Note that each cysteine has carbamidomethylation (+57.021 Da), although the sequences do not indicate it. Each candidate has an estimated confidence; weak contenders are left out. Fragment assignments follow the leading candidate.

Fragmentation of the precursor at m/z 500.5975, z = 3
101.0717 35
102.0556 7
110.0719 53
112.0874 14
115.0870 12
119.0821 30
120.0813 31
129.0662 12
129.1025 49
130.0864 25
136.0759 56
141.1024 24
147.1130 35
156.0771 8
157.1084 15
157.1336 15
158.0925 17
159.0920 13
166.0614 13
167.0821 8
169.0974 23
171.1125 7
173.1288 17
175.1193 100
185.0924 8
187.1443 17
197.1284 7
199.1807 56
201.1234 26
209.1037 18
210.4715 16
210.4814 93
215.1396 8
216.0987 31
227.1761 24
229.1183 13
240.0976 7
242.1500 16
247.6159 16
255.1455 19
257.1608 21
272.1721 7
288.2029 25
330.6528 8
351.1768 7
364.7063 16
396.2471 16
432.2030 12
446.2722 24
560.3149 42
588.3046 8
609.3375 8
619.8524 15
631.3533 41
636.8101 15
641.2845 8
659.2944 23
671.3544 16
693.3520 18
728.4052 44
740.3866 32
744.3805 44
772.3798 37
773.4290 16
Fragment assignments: 175.12 (y1); 446.27 (y4); 560.31 (y5); 631.35 (y6); 728.41 (y7); 364.71 (y7(2+)); 619.85 (y12(2+)); 659.29 (b6); 772.38 (b7); 157.11 (y1-H2O); 158.09 (y1-NH3); 641.28 (b6-H2O); 744.38 (a7); 112.09 (imm. R-NH3)
First choice: TCGRPSLPANSIAR, confident
Calculated mass: 1498.7674 Da; Intensity explained: 29%; Backbone bonds with an ion: 7 of 13; Residues the ladder does not order: T1-C2, G3-S6, S11-A13

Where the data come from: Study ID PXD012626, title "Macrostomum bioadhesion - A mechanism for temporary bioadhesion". Sample source (organism): Macrostomum lignano. The peptides result from digestion with trypsin. For these measurements the instrument was Q Exactive and fragmentation was done by HCD.